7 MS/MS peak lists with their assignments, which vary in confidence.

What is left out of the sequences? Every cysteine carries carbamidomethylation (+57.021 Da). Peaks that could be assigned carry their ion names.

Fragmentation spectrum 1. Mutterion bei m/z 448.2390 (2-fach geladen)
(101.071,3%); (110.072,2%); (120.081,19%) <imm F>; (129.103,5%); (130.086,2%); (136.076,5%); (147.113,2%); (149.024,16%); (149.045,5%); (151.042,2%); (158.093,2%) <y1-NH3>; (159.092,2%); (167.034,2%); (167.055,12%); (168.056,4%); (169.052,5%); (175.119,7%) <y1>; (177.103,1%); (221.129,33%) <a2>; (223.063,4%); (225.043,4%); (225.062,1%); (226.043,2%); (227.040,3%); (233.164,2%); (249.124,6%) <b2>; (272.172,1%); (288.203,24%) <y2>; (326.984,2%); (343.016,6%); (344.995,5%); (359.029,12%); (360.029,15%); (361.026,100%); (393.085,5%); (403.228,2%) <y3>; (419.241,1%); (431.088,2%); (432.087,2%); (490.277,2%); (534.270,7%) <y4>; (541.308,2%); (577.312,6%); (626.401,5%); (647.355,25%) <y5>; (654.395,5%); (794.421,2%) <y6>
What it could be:
#1 TFLMDLR | 99%
Elemental formula: C40H66N10O11S; Theoretical neutral mass: 894.4633 Da; Bonds covered: 6 of 6; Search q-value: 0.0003; Protein match: Glycerol kinase, glycosomal (GK, Q9NJP9)

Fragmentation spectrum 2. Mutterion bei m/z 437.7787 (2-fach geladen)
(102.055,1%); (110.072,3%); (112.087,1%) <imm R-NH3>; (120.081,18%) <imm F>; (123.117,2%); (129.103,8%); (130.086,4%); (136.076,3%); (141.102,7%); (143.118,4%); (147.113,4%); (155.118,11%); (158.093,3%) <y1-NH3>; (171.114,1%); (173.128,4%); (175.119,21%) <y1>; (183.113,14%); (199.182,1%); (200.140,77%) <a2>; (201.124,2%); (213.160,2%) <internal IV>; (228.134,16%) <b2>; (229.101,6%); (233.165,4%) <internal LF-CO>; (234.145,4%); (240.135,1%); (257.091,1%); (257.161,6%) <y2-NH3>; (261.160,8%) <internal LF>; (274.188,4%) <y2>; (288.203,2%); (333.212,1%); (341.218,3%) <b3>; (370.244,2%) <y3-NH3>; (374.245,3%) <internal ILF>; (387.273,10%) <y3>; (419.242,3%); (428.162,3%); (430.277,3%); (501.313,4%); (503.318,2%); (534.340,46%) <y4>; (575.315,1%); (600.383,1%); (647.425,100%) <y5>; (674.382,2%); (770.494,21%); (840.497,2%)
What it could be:
#1 NILFIVR | 99%
Elemental formula: C42H71N11O9; Theoretical neutral mass: 873.5436 Da; Bonds covered: 5 of 6; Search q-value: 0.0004; Protein match: MIF4G domain-containing protein (Tb11.01.2330, Q383M3)

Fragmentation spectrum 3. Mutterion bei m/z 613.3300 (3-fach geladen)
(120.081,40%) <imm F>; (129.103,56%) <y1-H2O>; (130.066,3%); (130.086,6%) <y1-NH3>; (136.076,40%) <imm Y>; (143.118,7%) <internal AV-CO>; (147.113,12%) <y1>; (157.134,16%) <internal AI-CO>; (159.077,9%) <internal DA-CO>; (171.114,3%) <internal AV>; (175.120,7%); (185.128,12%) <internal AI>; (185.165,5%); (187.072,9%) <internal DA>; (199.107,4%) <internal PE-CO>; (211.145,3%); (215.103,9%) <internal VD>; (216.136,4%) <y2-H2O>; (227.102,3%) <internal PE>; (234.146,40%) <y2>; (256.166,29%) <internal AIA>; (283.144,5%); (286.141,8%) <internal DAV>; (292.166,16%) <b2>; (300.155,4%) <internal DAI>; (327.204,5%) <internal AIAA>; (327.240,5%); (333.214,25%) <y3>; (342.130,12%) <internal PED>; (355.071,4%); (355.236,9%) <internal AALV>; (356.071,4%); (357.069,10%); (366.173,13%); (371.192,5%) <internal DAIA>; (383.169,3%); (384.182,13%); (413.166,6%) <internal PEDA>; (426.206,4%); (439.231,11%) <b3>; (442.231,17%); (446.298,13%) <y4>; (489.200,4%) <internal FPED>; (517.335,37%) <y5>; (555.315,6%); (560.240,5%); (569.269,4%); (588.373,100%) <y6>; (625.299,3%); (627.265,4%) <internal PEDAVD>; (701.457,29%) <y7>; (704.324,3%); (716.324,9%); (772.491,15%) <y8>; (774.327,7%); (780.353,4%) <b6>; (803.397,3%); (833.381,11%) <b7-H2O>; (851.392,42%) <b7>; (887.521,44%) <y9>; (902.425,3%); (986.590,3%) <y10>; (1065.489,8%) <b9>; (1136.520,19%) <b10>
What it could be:
#1 YKFPEDAVDAIAALVSK with an M+1 precursor | 90%
Elemental formula: C85H133N19O26; Theoretical neutral mass: 1835.9669 Da; Bonds covered: 13 of 16

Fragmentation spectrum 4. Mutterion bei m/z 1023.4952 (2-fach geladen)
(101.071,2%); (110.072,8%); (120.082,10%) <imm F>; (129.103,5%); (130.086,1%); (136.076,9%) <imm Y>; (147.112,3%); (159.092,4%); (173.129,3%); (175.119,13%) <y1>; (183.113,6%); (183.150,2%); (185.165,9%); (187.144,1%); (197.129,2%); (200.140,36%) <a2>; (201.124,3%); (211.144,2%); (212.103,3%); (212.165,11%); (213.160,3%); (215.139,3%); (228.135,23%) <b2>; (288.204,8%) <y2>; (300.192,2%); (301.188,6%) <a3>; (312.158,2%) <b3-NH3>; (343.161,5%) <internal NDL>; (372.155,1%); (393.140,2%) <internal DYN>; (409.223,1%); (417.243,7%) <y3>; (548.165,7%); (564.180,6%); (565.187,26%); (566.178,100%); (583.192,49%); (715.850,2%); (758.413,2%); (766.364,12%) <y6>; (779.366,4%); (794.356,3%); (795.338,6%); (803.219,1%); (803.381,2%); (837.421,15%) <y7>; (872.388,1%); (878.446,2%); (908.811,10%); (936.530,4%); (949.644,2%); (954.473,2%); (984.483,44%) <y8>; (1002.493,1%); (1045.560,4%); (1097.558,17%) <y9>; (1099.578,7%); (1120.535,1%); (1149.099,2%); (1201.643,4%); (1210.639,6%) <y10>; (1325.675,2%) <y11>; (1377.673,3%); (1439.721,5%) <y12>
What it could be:
#1 NITDYNDLIFASFDEIR | 99%
Elemental formula: C92H136N22O31; Theoretical neutral mass: 2044.9742 Da; Bonds covered: 11 of 16; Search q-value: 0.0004

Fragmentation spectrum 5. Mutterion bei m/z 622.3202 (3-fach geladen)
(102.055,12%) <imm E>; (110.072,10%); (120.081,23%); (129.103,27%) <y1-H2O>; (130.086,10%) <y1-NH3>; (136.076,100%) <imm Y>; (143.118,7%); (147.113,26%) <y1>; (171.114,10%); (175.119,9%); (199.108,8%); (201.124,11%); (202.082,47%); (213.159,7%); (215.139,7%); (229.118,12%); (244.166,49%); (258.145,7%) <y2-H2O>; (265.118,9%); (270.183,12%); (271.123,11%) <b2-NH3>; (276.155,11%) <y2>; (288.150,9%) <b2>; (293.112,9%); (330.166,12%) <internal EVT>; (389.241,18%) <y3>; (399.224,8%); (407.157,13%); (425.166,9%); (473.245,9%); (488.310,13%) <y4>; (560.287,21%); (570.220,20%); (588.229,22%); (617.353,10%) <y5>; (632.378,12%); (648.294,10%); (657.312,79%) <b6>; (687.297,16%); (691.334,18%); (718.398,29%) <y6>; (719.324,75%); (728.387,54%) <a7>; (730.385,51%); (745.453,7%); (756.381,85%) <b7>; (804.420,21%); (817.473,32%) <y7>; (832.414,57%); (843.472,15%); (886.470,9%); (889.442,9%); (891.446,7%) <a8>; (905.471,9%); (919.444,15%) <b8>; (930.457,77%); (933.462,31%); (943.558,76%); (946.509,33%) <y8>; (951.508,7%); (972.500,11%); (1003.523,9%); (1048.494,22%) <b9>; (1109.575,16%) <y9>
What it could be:
#1 MRPGTNVYEVTEVIEK | 99%
Elemental formula: C81H133N21O27S; Theoretical neutral mass: 1863.9400 Da; Bonds covered: 11 of 15; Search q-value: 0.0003; Protein match: Aminopeptidase, putative (Tb10.61.1870, Q387N9)

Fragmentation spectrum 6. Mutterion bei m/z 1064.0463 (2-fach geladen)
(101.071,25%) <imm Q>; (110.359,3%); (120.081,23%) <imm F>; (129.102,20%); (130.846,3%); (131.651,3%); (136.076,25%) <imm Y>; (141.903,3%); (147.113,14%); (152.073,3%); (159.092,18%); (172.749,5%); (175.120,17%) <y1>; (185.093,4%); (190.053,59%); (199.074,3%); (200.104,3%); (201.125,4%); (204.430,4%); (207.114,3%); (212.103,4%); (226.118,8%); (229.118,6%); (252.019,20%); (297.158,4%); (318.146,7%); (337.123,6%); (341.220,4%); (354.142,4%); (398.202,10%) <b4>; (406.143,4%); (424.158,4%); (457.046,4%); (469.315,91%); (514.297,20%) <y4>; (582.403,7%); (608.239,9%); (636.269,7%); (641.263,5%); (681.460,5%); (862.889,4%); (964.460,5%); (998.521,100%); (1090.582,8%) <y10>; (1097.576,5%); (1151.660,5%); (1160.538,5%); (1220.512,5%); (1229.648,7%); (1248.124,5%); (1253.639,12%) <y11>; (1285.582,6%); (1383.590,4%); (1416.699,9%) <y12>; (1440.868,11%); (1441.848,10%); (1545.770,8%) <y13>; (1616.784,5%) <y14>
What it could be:
#1 TPQALAEYYSSFAALPLER | 90%
Elemental formula: C98H147N23O30; Theoretical neutral mass: 2126.0684 Da; Bonds covered: 8 of 18; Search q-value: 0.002; Protein match: Rab-GAP TBC domain-containing protein (Tb06.28P18.650, Q585N6)

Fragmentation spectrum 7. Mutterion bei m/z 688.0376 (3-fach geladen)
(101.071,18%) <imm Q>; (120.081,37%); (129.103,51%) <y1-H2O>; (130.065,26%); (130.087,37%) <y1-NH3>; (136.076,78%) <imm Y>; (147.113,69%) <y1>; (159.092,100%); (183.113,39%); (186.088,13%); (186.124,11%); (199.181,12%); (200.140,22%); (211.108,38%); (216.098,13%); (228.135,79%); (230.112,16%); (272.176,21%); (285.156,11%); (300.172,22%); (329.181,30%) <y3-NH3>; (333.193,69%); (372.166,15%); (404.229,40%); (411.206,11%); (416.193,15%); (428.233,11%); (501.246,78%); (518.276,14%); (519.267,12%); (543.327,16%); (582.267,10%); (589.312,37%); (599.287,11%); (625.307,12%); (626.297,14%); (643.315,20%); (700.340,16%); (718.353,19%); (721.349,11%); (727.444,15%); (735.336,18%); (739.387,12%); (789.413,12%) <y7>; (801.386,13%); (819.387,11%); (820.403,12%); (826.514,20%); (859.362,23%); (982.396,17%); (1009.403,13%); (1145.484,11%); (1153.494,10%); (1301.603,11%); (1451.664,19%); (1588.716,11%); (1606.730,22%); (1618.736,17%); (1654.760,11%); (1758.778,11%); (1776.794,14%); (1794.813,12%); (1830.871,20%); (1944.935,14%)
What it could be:
#1 LTLHGLAQYYINVTEAQK | 60%

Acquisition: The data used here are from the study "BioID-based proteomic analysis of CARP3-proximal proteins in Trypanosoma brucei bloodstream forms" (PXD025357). Species sampled: Trypanosoma brucei. Peptides were produced with trypsin as the protease. What were the spectra measured on? Q Exactive. Fragments with a clear isotope pattern were recalculated as singly charged ions.